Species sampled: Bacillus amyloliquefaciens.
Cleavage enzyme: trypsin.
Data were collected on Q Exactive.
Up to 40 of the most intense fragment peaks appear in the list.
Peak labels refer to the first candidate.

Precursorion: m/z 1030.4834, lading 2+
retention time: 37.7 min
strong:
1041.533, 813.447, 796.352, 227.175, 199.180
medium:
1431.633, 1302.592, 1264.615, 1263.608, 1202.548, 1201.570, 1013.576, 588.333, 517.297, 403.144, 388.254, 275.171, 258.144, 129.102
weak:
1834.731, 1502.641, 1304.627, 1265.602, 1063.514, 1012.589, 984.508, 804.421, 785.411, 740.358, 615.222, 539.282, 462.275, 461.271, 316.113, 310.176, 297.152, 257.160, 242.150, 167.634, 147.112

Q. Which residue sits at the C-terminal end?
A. That is lysine (K).

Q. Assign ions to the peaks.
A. 147.112 y1 +K, 275.171 y2 +Q, 388.254 y3 +I, 517.297 y4 +E, 588.333 y5 +A, 813.447 y7 +PQ, 984.508 y9 +GN, 1041.533 y10 +G, 1201.570 y11 +C[+57.0215], 227.175 b2 +LI, 129.102 y1-H2O, 257.160 y2-H2O, 258.144 y2-NH3, 199.180 a2, 242.150 int. IQ, 297.152 int. PQA, 316.113 int. GEE, 403.144 int. TDGE, 539.282 int. PQAEI

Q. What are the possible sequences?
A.
#1 LITDGEETC[+57.0215]GGNPQAEIQK | almost certain

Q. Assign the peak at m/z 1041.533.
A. m/z 1041.533, ion y10, the last 10 residues (GGNPQAEIQK), charge 1+.